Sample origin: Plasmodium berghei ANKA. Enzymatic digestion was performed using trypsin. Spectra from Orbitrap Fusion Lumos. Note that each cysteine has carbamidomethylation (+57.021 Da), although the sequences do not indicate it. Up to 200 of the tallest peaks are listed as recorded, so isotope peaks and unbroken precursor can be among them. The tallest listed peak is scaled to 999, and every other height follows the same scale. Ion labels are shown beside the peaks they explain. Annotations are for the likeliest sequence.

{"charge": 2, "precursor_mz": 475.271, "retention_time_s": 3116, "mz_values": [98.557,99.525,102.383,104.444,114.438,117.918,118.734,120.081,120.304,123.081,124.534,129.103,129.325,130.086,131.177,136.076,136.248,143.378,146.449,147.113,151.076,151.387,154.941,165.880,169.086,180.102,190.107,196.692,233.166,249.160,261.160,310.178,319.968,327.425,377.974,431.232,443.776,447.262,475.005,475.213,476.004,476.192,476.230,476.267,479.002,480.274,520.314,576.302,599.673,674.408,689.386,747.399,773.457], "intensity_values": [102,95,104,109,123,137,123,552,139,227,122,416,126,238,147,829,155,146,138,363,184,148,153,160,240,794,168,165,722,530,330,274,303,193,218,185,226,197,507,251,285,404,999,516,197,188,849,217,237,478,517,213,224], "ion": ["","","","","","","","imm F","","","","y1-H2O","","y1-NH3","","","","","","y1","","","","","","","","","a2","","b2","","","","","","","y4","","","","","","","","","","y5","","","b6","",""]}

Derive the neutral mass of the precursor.
948.527 Da, found by subtracting 1.00728 from the m/z and multiplying the difference by 2.

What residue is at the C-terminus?
That is lysine (K).

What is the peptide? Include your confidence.
* LFLEVSNK (98%)

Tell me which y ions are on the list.
y1, y4 and y5.

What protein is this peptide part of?
Trs120/TRAPPC9 first Ig-like domain-containing protein (PBANKA_0617400, A0A509AJQ9), residues 26 to 33.

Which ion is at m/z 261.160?
Peak at m/z 261.160, assigned b2: the first 2 residues (LF), charge 1+.

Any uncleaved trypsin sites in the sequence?
None present.